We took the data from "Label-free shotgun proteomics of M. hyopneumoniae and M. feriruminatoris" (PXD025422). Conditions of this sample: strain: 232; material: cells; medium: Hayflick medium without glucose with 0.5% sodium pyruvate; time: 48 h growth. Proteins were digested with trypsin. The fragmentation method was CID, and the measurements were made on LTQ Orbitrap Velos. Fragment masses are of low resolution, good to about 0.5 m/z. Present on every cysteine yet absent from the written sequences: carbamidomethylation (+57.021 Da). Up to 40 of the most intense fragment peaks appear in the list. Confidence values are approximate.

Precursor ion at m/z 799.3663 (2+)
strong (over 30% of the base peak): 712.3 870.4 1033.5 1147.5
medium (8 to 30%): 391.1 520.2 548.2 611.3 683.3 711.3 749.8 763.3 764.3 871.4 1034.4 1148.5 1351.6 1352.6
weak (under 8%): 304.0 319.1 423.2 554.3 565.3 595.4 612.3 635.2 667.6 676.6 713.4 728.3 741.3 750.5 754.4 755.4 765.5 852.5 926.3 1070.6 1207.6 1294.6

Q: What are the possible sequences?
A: VFGFNYASTGYSER (0.99)

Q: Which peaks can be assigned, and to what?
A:
- y(3), 391.1
- y(4), 554.3
- y(5), 611.3
- y(6), 712.3
- y(8), 870.4
- y(9), 1033.5
- y(10), 1147.5
- y(12), 1351.6
- y(12)(2+), 676.6
- y(13)(2+), 749.8
- b(5), 565.3
- b(6), 728.3
- b(11), 1207.6
- y(8)-H2O, 852.5
- b(5)-NH3, 548.2
- b(6)-NH3, 711.3
- a(4), 423.2
- y(5) isotope, 612.3
- y(6) isotope, 713.4
- y(8) isotope, 871.4
- y(9) isotope, 1034.4
- y(10) isotope, 1148.5
- y(12) isotope, 1352.6

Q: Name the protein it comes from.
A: NADH oxidase (NOxase) (nox, Q601A3, Mesomycoplasma hyopneumoniae), residues 335 to 348.

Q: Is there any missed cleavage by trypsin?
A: None.

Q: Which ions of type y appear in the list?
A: y3, y4, y5, y6, y8, y9, y10, y12 and y13.

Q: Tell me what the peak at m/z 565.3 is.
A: For m/z 565.3, the assignment is b(5): the first 5 residues (VFGFN), charge 1+.